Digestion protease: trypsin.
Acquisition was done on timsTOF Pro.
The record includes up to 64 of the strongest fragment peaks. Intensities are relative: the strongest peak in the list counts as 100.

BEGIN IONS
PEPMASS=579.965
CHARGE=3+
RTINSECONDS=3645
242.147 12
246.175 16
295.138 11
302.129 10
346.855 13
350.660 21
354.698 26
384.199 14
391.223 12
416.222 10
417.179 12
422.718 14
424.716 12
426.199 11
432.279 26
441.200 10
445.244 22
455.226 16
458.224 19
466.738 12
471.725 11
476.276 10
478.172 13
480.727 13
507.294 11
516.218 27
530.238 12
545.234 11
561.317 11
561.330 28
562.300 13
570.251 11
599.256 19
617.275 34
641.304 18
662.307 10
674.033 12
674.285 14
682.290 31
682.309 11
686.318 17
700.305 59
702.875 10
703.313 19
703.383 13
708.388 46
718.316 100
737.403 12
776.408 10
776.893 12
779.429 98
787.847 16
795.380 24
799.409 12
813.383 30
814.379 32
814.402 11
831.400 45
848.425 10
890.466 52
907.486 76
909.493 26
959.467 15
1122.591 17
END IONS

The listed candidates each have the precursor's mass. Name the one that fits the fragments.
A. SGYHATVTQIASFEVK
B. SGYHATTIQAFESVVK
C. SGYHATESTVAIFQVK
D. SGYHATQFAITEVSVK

SGYHATTIQAFESVVK, option B.

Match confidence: very strong
Labelled peaks: y4 at 432.279; y5 at 561.330; y6 at 708.388; y6++ at 354.698; y7 at 779.429; y8 at 907.486; y10++ at 561.317; b5 at 516.218; b6 at 617.275; b7 at 718.316; b8 at 831.400; b9 at 959.467; y8-NH3 at 890.466; y8-H2O++ at 445.244; b6-H2O at 599.256; b7-H2O at 700.305; b7-H2O++ at 350.660; b8-H2O at 813.383; b9-NH3++ at 471.725